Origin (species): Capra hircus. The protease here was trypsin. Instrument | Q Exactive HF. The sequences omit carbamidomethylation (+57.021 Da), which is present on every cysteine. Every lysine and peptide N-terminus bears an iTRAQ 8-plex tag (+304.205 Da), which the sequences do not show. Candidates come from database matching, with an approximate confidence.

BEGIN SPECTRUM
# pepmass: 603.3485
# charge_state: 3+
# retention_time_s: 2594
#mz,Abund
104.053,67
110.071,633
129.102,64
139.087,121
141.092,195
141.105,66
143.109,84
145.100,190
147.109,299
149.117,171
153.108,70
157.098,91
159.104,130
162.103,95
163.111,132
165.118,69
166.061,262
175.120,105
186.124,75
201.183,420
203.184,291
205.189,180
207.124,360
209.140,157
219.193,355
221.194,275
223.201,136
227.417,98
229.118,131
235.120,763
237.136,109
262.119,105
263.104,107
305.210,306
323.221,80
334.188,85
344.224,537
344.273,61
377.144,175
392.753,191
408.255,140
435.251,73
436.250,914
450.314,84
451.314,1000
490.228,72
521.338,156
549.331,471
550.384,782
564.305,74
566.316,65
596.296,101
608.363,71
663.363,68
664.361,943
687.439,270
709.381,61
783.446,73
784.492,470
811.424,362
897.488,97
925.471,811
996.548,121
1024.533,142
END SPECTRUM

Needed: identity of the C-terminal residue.
Residue: lysine (K).

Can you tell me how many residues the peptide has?
It has 10 residues.

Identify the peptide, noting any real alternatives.
MLN(+0.98)FNVPHVK
ID confidence: almost certain

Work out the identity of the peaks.
| m/z | ion |
|---|---|
| 451.314 | y1 |
| 550.384 | y2 |
| 687.439 | y3 |
| 344.224 | y3^2+ |
| 784.492 | y4 |
| 392.753 | y4^2+ |
| 436.250 | b1 |
| 549.331 | b2 |
| 664.361 | b3 |
| 811.424 | b4 |
| 925.471 | b5 |
| 1024.533 | b6 |
| 408.255 | a1 |
| 521.338 | a2 |
| 229.118 | internal LN(+0.98) |
| 377.144 | internal N(+0.98)FN |
| 490.228 | internal LN(+0.98)FN |
| 104.053 | imm. M |
| 110.071 | imm. H |
| 305.210 | whole tag |

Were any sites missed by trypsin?
Zero.

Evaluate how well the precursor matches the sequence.
The m/z calculates to 603.3498, so the error is -2.2 ppm.

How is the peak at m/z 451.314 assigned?
The peak at m/z 451.314 comes from y1, that is, the last residue (K), charge 1+.

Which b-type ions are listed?
b1, b2, b3, b4, b5 and b6.